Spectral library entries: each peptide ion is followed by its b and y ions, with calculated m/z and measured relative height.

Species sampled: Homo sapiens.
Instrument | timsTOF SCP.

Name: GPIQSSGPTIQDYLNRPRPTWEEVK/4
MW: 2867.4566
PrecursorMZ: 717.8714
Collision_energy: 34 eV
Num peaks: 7
268.166 999 b3
396.224 760 b4
483.256 692 b5
570.288 632 b6
825.410 504 b9
1141.600 188 y9
1193.611 623 y20^2

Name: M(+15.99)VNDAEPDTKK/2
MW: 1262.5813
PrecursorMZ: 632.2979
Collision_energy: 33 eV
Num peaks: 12
247.111 889 b2
275.208 821 y2
376.255 703 y3
476.181 813 b4
547.218 762 b5
588.335 737 y5
676.261 728 b6
717.378 483 y6
788.415 999 y7
903.442 508 y8
1017.485 584 y9
1116.553 398 y10

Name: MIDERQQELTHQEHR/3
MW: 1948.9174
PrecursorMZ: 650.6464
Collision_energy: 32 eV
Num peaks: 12
312.178 418 y2
353.673 999 y5^2
404.196 929 y6^2
645.302 891 b5
653.318 155 y10^2
755.359 643 b12^2
795.890 743 y12^2
807.386 488 y6
853.404 875 y13^2
909.946 418 y14^2
920.470 767 y7
1030.462 759 b8

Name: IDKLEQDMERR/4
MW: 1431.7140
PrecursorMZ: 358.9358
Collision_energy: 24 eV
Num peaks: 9
296.155 846 y4^2
331.220 350 y2
357.213 146 b3
460.263 737 y3
482.219 999 y7^2
538.761 452 y8^2
591.303 80 y4
602.809 532 y9^2
706.330 350 y5

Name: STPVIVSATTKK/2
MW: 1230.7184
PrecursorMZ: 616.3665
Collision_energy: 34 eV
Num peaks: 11
275.208 55 y2
376.255 141 y3
385.208 167 b4
477.303 309 y4
548.340 497 y5
597.361 150 b6
635.372 234 y6
734.441 999 y7
847.525 361 y8
946.593 162 y9
1043.646 222 y10

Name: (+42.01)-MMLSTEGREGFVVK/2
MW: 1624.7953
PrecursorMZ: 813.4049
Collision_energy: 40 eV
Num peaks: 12
305.099 623 b2
345.250 471 y3
418.183 656 b3
492.318 585 y4
505.215 999 b4
549.340 878 y5
678.382 477 y6
891.505 560 y8
1121.595 445 y10
1134.492 433 b10
1208.627 484 y11
1380.629 312 b12

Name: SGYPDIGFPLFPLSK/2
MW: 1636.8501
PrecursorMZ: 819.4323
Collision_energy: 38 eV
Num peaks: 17
308.124 914 b3
347.229 390 y3
405.177 615 b4
444.282 655 y4
520.204 248 b5
591.350 451 y5
633.288 514 b6
690.309 469 b7
801.487 999 y7
837.378 423 b8
948.555 277 y8
1005.577 519 y9
1047.515 429 b10
1118.661 310 y10
1194.583 271 b11
1233.688 322 y11
1330.741 277 y12

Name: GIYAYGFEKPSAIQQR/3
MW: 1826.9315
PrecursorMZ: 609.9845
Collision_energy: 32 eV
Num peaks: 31
303.178 73 y2
334.176 739 b3
400.225 225 y7^2
405.213 396 b4
431.236 190 y3
464.272 275 y8^2
515.256 89 b9^2
528.793 129 y9^2
544.320 151 y4
563.782 67 b10^2
568.277 158 b5
602.328 92 y10^2
607.298 57 b11^2
615.357 203 y5
625.298 106 b6
630.838 649 y11^2
699.359 53 b13^2
702.389 250 y6
712.370 999 y12^2
747.889 909 y13^2
799.442 765 y7
829.420 571 y14^2
901.409 66 b8
927.537 107 y8
1029.504 45 b9
1056.580 39 y9
1126.557 53 b10
1203.648 34 y10
1213.589 54 b11
1260.670 101 y11
1284.626 35 b12

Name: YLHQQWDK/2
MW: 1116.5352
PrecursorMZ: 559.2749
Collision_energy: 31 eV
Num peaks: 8
262.140 868 y2
277.155 453 b2
414.214 469 b3
448.219 500 y3
576.278 999 y4
704.336 592 y5
841.395 476 y6
954.479 415 y7

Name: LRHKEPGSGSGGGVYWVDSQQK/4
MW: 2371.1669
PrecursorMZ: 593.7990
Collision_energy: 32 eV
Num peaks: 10
407.251 795 b3
490.262 480 y4
535.346 684 b4
582.299 543 b12^2
605.289 653 y5
605.299 346 y10^2
660.344 999 b14^2
664.389 283 b5
704.357 637 y6
890.437 157 y7